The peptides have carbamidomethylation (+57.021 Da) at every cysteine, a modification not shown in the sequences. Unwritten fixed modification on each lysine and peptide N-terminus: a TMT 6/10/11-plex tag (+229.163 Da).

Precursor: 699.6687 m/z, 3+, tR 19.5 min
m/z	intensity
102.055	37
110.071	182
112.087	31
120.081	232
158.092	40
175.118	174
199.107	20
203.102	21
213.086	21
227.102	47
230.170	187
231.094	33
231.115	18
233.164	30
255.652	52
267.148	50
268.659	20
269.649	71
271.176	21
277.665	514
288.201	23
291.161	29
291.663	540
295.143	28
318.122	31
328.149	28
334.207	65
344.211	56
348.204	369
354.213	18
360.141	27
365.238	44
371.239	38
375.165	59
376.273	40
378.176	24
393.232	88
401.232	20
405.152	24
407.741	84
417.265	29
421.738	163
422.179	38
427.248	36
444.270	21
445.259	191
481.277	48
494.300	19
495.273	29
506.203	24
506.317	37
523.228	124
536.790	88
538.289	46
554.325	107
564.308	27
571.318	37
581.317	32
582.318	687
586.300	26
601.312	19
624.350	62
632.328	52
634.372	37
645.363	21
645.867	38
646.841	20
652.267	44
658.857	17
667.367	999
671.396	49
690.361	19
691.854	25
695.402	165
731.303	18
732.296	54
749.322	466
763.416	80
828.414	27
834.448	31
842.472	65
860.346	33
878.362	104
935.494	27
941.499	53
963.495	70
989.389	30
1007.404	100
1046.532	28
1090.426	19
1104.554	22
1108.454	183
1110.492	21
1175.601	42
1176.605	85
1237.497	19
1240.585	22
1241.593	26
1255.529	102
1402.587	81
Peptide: NTHIFFTEEPETSCR
Certainty: 99%
Mods: only the fixed ones | Monoisotopic mass: 2095.9836 Da | Precursor error: +0.3 ppm | Intensity explained: 60% | Bond coverage: 13 of 14 | Stretches of unproven order: S13-C14
Annotation:
175.12: y1
422.18: y3
523.23: y4
652.27: y5
749.32: y6
375.17: y6++
878.36: y7
1007.40: y8
1108.45: y9
1255.53: y10
1402.59: y11
344.21: b1
445.26: b2
582.32: b3
291.66: b3++
695.40: b4
348.20: b4++
842.47: b5
421.74: b5++
495.27: b6++
158.09: y1-NH3
318.12: y2-NH3
405.15: y3-NH3
506.20: y4-NH3
732.30: y6-NH3
860.35: y7-H2O
989.39: y8-H2O
427.25: b2-H2O
564.31: b3-H2O
536.79: b7-H2O++
601.31: b8-H2O++
417.27: a2
554.33: a3
199.11: int EP-CO
227.10: int EP
267.15: int FF-CO
295.14: int FF
328.15: int PET
360.14: int TEE
102.06: imm(E)
110.07: imm(H)
112.09: imm(R-NH3)
120.08: imm(F)
230.17: tag ion

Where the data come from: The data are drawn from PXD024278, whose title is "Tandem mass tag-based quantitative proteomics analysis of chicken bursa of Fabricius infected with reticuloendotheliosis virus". The biological material was derived from Gallus gallus. Recorded for this sample: strain: specific-pathogen-free chicken; material: bursa of Fabricius; fraction: 5. Digestion protease: trypsin. MS/MS on Q Exactive Plus, fragmentation by HCD.